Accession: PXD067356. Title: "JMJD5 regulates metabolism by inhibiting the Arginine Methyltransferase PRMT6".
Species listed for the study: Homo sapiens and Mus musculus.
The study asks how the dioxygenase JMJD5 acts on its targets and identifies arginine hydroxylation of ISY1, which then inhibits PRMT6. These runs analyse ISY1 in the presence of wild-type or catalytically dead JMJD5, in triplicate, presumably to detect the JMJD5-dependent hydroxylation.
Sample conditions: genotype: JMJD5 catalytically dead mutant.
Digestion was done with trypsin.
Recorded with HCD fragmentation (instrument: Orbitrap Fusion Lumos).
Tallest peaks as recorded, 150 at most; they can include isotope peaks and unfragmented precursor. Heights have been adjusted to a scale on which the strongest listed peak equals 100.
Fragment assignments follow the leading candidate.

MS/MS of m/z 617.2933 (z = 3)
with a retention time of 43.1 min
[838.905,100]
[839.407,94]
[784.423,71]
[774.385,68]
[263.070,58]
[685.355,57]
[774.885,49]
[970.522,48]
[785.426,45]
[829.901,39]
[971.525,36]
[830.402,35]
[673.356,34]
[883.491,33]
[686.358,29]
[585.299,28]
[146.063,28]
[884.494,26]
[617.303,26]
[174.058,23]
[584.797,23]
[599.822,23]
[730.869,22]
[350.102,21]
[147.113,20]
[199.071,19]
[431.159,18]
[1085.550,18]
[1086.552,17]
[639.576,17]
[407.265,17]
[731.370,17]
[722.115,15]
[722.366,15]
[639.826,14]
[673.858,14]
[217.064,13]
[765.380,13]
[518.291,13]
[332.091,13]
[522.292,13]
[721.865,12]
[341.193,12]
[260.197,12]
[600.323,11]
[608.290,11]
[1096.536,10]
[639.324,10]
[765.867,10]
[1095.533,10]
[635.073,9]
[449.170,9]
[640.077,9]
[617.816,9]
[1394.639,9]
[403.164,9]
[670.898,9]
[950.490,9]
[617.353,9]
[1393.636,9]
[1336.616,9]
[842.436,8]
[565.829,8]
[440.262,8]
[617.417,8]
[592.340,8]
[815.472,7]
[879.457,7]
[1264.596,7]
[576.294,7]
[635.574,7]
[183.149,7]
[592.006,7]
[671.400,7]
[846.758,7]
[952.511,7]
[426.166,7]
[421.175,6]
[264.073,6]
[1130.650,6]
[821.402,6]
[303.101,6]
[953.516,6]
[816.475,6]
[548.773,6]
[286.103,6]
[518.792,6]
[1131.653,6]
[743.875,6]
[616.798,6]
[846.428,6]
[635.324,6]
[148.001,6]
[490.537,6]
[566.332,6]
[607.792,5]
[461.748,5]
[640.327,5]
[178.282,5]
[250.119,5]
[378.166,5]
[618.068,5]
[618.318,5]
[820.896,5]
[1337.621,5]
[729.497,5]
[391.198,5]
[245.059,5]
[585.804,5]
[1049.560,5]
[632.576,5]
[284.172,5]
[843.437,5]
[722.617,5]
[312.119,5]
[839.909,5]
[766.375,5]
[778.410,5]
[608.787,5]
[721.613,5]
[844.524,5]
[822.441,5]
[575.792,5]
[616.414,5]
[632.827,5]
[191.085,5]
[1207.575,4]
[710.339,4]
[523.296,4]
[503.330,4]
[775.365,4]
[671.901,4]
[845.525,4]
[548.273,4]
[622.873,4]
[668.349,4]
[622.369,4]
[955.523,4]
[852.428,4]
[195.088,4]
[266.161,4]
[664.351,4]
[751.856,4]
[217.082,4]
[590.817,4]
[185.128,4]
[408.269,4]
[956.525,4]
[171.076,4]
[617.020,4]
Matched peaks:
147.113 y1 +K
284.172 y2 +H
341.193 y3 +G
440.262 y4 +V
461.748 y7 2+ +RYY
518.291 y8 2+ +L
599.822 y9 2+ +Y
673.356 y10 2+ +F
730.869 y11 2+ +D
774.385 y12 2+ +S
838.905 y13 2+ +E
174.058 b1 +[+42.0106]-M
303.101 b2 +E
266.161 y2-H2O
721.865 y11-H2O 2+
765.380 y12-H2O 2+
765.867 y12-NH3 2+
829.901 y13-H2O 2+
146.063 a1
426.166 internal-DFY
518.792 y8 2+ isotope
600.323 y9 2+ isotope
673.858 y10 2+ isotope
722.366 y11-H2O 2+ isotope
731.370 y11 2+ isotope
766.375 y12-NH3 2+ isotope
774.885 y12 2+ isotope
830.402 y13-H2O 2+ isotope
839.407 y13 2+ isotope
839.909 y13 2+ 2nd isotope
Peptide call: [+42.0106]-MESDFYLRYYVGHK [firm]
Modifications: acetylation on the N-terminus
Calculated monoisotopic mass: 1848.8505 Da
Intensity explained: 36%
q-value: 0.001
Protein: Protein mago nashi homolog (MAGOH, P61326)
Position in protein: 1-14
Taxon: Homo sapiens